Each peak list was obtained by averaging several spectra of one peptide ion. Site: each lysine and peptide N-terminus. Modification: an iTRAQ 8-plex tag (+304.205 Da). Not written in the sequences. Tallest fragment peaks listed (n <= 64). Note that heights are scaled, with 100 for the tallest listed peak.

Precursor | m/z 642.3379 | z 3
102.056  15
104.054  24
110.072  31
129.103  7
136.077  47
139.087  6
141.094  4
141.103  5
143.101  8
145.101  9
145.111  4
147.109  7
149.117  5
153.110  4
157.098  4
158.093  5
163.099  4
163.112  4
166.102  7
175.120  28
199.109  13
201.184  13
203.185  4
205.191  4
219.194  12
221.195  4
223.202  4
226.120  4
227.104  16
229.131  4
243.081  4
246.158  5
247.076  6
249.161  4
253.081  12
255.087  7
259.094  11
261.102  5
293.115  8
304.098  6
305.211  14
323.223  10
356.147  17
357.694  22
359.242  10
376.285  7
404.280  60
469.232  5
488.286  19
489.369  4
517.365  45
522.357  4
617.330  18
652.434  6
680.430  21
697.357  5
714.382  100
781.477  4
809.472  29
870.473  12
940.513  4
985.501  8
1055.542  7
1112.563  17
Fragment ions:
m/z 102.056: imm. E
m/z 104.054: imm. M
m/z 129.103: internal GV-CO
m/z 136.077: imm. Y
m/z 157.098: internal GV
m/z 158.093: y1-NH3
m/z 175.120: y1
m/z 199.109: internal PE-CO
m/z 227.104: internal PE
m/z 229.131: y2-NH3
m/z 246.158: y2
m/z 247.076: internal MD
m/z 259.094: internal EE
m/z 293.115: internal YE
m/z 304.098: internal MDG
m/z 305.211: whole tag
m/z 356.147: internal PEE
m/z 357.694: y6++
m/z 359.242: y3
m/z 376.285: a1
m/z 404.280: b1
m/z 469.232: internal PEEL
m/z 488.286: y4
m/z 489.369: a2
m/z 517.365: b2
m/z 617.330: y5
m/z 652.434: a3
m/z 680.430: b3
m/z 697.357: y6-NH3
m/z 714.382: y6
m/z 781.477: a4
m/z 809.472: b4
m/z 870.473: y8
m/z 940.513: b5
m/z 985.501: y9
m/z 1055.542: b6
m/z 1112.563: b7
First choice: VLYEMDGVPEELAR, probability 0.99
Molecular formula: C78[13C]7H137N20[15N]O27S; Share of listed intensity explained: 77%; Cleavages seen: 13 of 13; Protein: Large ribosomal subunit protein uL16 (rplP, P0ADY7); Residues: 101-114; Organism: Escherichia coli

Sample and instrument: Taxonomy: Escherichia coli. The method of fragmentation was HCD.